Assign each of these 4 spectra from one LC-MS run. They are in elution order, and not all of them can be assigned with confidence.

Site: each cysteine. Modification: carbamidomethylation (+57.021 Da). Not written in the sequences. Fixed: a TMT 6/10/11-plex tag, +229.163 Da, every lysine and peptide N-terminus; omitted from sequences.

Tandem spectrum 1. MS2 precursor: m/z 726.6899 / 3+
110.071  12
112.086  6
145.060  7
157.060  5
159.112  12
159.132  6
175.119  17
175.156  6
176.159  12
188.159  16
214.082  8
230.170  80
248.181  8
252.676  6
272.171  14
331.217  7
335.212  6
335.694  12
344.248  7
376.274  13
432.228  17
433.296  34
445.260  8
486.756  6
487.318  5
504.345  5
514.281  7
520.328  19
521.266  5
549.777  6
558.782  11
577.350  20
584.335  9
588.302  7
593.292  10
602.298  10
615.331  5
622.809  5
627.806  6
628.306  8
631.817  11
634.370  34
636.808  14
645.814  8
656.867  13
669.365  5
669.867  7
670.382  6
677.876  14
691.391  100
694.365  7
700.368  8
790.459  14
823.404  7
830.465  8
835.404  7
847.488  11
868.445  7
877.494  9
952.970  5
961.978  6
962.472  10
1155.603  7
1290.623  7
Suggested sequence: RTNS(ph)TGGSSGSSVGGGSGK
Estimated probability: 80%
Also possible: RTNSTGGS(ph)SGSSVGGGSGK (10%)
Peaks accounted for, taking the likeliest candidate: 112.09 imm(R-NH3) | 230.17 whole tag | 335.69 b4-H3PO4^2 | 376.27 y1 | 433.30 y2 | 486.76 b8-H3PO4^2 | 487.32 b2 | 520.33 y3 | 558.78 b10-H3PO4^2 | 577.35 y4 | 584.34 b3-NH3 | 602.30 b11-H3PO4^2 | 634.37 y5 | 645.81 b12-H3PO4^2 | 670.38 b4-H3PO4 | 691.39 y6 | 790.46 y7 | 877.49 y8 | 1290.62 b12-H3PO4

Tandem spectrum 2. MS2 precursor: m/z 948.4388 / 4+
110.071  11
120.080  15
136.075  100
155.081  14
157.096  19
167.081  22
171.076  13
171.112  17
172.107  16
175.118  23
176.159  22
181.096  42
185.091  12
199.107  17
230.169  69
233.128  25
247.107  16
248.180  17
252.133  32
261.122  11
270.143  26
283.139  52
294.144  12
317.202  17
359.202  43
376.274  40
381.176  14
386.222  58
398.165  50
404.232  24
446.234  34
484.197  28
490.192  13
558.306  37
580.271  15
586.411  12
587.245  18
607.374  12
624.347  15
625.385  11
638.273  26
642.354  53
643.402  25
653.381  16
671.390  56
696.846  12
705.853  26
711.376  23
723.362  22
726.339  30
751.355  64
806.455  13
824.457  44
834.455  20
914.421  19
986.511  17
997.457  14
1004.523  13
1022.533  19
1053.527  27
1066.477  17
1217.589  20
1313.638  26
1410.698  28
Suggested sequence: SSPGLYTSPGQDSLQPTAVS(ph)PPYGGDIS(ph)PVSPSR
Estimated probability: 25%
Also possible: SSPGLYTSPGQDS(ph)LQPTAVSPPYGGDIS(ph)PVSPSR (20%); SS(ph)PGLYTSPGQDSLQPTAVSPPYGGDIS(ph)PVSPSR (20%); SSPGLYTS(ph)PGQDSLQPTAVSPPYGGDIS(ph)PVSPSR (10%)
Peaks accounted for, taking the likeliest candidate: 136.08 imm(Y) | 155.08 internal PG | 157.10 internal SP-CO | 167.08 internal SP-H2O | 171.11 internal GL | 175.12 y1 | 181.10 internal PT-H2O | 185.09 internal SP | 199.11 internal PT | 230.17 whole tag | 233.13 internal PY-CO | 252.13 internal PTA-H2O | 261.12 internal PY | 270.14 internal PTA | 283.14 internal PGQ | 317.20 b1 | 359.20 y3 | 386.22 b2-H2O | 398.17 internal PGQD | 404.23 b2 | 446.23 y4 | 490.19 internal PYGGD | 558.31 b4 | 587.25 internal PPYGGD | 624.35 y6-H2O | 642.35 y6 | 653.38 b5-H2O | 671.39 b5 | 705.85 y14-H3PO4^2 | 711.38 y7-H3PO4 | 806.46 a6 | 824.46 y8-H3PO4 | 834.46 b6 | 1004.52 b8-H2O | 1022.53 b8 | 1053.53 y11-H3PO4 | 1313.64 y13-H3PO4 | 1410.70 y14-H3PO4

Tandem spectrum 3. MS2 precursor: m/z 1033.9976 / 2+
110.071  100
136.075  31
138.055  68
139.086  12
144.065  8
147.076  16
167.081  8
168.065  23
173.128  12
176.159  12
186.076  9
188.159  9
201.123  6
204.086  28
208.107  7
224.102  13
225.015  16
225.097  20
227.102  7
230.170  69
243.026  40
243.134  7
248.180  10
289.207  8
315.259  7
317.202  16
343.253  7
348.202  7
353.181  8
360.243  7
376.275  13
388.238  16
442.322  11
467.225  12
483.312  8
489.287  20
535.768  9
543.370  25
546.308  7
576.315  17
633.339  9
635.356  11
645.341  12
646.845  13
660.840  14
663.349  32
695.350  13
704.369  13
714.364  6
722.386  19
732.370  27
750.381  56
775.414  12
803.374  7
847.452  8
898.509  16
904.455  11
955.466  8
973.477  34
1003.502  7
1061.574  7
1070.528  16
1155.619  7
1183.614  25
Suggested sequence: SATSSSPGS(ph)PLHSLETSL
Estimated probability: 98%
Also possible: none
Precursor mass error: +1.7 ppm
Cleavages seen: 7 of 17
Peaks accounted for: 110.07 imm(H) | 201.12 y2-H2O | 230.17 whole tag | 289.21 a1 | 317.20 b1 | 348.20 internal PLH | 360.24 a2 | 388.24 b2 | 467.23 internal HSLE | 489.29 b3 | 576.32 b4 | 635.36 a5 | 645.34 b5-H2O | 660.84 b12-H3PO4^2 | 663.35 b5 | 722.39 a6 | 732.37 b6-H2O | 750.38 b6 | 904.46 b8 | 973.48 b9-H3PO4 | 1070.53 b10-H3PO4 | 1183.61 b11-H3PO4

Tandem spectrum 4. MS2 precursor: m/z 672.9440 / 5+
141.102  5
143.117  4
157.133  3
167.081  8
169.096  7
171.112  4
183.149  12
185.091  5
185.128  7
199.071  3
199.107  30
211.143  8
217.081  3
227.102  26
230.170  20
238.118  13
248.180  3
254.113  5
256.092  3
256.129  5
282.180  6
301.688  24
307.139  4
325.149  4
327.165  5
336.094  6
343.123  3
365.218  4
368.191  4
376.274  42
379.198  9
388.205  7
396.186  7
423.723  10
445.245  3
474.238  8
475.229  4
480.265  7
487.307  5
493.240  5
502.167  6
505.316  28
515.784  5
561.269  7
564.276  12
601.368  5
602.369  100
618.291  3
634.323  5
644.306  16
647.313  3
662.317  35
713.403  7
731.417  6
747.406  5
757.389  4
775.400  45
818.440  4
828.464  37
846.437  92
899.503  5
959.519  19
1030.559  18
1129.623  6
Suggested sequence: EDSTLALAVGSES(ph)PLATPASPSAAPEPEK
Estimated probability: 35%
Also possible: EDSTLALAVGSESPLATPAS(ph)PSAAPEPEK (25%); EDSTLALAVGSESPLAT(ph)PASPSAAPEPEK (20%); EDSTLALAVGS(ph)ESPLATPASPSAAPEPEK (10%)
Peaks accounted for, taking the likeliest candidate: 141.10 internal PA-CO | 143.12 internal AV-CO | 157.13 internal LA-CO | 167.08 internal SP-H2O | 169.10 internal PA | 171.11 internal AV | 183.15 internal PL-CO | 185.09 internal SP | 185.13 internal LA | 199.07 internal SE-H2O | 199.11 internal TP | 211.14 internal PL | 217.08 internal SE | 227.10 internal PE | 230.17 whole tag | 238.12 internal PAS-H2O | 256.13 internal PAS | 282.18 internal PLA | 301.69 y3^2 | 327.17 internal PSAA | 376.27 y1 | 474.24 b2 | 487.31 y2-H2O | 505.32 y2 | 561.27 b3 | 602.37 y3 | 634.32 a4 | 644.31 b4-H2O | 662.32 b4 | 713.40 y4-H2O | 731.42 y4 | 747.41 a5 | 757.39 b5-H2O | 775.40 b5 | 818.44 a6 | 828.46 y5 | 846.44 b6 | 899.50 y6 | 959.52 b7 | 1030.56 b8 | 1129.62 b9

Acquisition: Organism: Homo sapiens. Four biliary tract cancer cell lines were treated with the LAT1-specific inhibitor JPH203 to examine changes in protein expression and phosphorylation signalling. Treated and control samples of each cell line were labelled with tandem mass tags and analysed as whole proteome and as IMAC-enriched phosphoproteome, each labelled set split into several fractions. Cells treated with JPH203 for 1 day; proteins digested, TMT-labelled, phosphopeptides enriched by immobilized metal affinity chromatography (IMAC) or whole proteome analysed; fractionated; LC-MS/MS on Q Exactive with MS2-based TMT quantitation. Digested with trypsin. Measurements were performed with Q Exactive as the instrument.